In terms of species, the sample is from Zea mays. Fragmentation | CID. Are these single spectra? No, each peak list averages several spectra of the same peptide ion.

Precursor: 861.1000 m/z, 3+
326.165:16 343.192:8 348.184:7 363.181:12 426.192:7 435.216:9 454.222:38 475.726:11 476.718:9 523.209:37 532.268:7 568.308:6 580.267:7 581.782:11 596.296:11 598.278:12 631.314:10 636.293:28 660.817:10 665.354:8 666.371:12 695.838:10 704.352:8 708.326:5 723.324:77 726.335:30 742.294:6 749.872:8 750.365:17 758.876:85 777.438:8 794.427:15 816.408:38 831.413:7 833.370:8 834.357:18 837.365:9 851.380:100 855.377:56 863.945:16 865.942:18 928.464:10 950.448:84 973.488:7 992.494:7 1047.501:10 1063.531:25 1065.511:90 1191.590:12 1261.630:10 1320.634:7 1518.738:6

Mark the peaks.
y3	363.181
y4	523.209
y5	636.293
y6	723.324
y7	851.380
y7^2	426.192
y8	950.448
y8^2	475.726
y9	1063.531
y9^2	532.268
y10	1191.590
y10^2	596.296
y11	1320.634
y11^2	660.817
y13^2	758.876
y15^2	863.945
y16^2	928.464
y17^2	992.494
b3	348.184
b4	435.216
b5	598.278
b6	726.335
b7	855.377
b9	1065.511
b11	1261.630
b13	1518.738
y7-H2O	833.370
y7-NH3	834.357
y13-H2O^2	749.872
y13-NH3^2	750.365
b5-H2O	580.267
b6-H2O	708.326
b7-H2O	837.365
b9-H2O	1047.501
PVE internal	326.165
PVEQ internal	454.222
PVEQLV internal	666.371

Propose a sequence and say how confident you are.
YALSYQEPIPVEQLVQSLC[+57.0215]DTK
Certainty: very high, 99%

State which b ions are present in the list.
b3, b4, b5, b6, b7, b9, b11 and b13.